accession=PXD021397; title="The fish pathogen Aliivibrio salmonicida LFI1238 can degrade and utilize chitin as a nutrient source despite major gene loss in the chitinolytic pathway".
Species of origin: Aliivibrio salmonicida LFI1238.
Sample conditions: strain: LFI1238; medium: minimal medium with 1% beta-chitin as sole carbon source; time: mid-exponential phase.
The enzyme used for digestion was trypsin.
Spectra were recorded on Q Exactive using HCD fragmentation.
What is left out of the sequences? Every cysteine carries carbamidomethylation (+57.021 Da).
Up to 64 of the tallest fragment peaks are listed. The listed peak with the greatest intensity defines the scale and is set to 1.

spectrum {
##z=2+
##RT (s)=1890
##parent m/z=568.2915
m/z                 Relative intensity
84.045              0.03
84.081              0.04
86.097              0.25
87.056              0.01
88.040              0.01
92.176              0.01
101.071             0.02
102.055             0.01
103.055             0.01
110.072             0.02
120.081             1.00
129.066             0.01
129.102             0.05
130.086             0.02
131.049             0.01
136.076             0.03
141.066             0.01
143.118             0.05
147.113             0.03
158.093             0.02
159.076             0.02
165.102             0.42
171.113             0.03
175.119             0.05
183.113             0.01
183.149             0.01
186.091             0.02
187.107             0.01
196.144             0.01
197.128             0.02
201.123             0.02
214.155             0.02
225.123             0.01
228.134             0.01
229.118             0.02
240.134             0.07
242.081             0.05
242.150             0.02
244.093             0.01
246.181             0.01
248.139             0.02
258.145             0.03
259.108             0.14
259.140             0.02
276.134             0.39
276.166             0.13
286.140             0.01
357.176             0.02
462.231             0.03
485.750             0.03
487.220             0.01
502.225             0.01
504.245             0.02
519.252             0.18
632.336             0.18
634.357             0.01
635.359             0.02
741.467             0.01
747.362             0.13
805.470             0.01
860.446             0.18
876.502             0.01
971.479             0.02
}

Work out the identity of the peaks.
84.045 immonium E-18 | 86.097 immonium L/I | 88.040 immonium D | 101.071 immonium Q | 102.055 immonium E | 120.081 immonium F | 143.118 int IG-28 | 158.093 y1-17 | 171.113 int IG | 175.119 y1 | 201.123 int LD-28 | 214.155 int QL-28 | 228.134 int IGG | 229.118 int LD | 242.150 int QL | 244.093 int GGE | 248.139 a2 | 259.108 b2-17 | 259.140 y2-17 | 276.134 b2 | 276.166 y2 | 286.140 int DIG | 357.176 int QLD | 462.231 y4 | 485.750 y9-18^2 | 487.220 b4-17 | 502.225 y5-17 | 504.245 b4 | 519.252 y5 | 632.336 y6 | 747.362 y7 | 860.446 y8 | 971.479 y9-17

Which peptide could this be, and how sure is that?
- FQLDIGGETR - 99%

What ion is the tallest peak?
The ion immonium F accounts for m/z 120.081: the immonium ion of phenylalanine.

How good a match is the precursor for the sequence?
We calculate m/z 568.2907, so the error is +1.3 ppm.

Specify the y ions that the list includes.
y1, y2, y4, y5, y6, y7 and y8.

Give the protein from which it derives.
Methionine--tRNA ligase (metG, B6EIY5), residues 611 to 620.